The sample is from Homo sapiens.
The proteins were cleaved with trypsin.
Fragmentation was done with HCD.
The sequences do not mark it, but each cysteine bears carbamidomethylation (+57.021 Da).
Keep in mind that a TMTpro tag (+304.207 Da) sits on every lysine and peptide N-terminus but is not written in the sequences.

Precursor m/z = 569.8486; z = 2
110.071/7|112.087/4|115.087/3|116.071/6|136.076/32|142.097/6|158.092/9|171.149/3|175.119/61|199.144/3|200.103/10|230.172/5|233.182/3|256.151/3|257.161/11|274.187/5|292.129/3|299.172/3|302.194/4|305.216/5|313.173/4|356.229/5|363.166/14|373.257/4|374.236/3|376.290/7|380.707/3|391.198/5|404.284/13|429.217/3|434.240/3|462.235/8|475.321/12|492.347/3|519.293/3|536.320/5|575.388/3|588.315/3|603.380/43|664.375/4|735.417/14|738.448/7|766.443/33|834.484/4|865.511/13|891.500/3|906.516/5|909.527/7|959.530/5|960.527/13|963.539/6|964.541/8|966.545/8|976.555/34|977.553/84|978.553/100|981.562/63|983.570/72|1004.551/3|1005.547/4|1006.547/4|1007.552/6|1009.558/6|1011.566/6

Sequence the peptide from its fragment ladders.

The precursor appears at m/z 569.8486 with charge 2+; its neutral mass is 1137.683 Da.

From a start of water plus a proton (19.018), the y ions read from the C-terminal end:
y1 175.119: +156.101 = R
y2 274.187: +99.068 = V
y3 373.257: +99.070 = V
y4 536.320: +163.063 = Y
y5 664.375: +128.055 = Q
y6 735.417: +71.042 = A
Subtracting the last y ion from MH+: 403.27 = V with the terminal +304.21

Here is the b series, read from the N-terminus and starting from a proton (1.007):
b1 404.284: +403.277 = V with the terminal +304.21
b2 475.321: +71.037 = A
b3 603.380: +128.059 = Q
b4 766.443: +163.063 = Y
b5 865.511: +99.068 = V
MH+ - H2O - last b ion: 255.17 = maybe R + V; order not shown

For the matched peptide, VAQYVVR, the calculated mass is 1137.683 Da.

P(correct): 99%
Identified fragments: 175.119 -> y_1 | 274.187 -> y_2 | 373.257 -> y_3 | 536.320 -> y_4 | 664.375 -> y_5 | 735.417 -> y_6 | 404.284 -> b_1 | 475.321 -> b_2 | 603.380 -> b_3 | 766.443 -> b_4 | 865.511 -> b_5 | 158.092 -> y_1-NH3 | 257.161 -> y_2-NH3 | 356.229 -> y_3-NH3 | 519.293 -> y_4-NH3 | 376.290 -> a_1 | 575.388 -> a_3 | 738.448 -> a_4 | 363.166 -> int AQY | 391.198 -> int QYV | 462.235 -> int AQYV | 112.087 -> imm. R-NH3 | 136.076 -> imm. Y | 305.216 -> whole tag